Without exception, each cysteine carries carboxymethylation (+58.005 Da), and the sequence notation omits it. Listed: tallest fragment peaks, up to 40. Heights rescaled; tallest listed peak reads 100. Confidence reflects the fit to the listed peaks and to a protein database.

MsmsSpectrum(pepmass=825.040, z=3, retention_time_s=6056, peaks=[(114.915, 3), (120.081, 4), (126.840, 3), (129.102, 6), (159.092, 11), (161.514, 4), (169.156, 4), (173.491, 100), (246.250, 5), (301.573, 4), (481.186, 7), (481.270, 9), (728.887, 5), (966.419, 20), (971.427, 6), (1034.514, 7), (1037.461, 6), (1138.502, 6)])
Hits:
1) KWTGTQFGQWDTAGFENEDQK: weak, 60%
Fragment assignments: imm. F 120.08, y1-H2O 129.10, imm. W 159.09, y8 966.42, b9 1034.51, y9 1037.46, y10 1138.50

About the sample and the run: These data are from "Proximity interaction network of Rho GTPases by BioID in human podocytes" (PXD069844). The sample originates from Homo sapiens. The peptides result from digestion with trypsin. Instrument of acquisition: Orbitrap Fusion.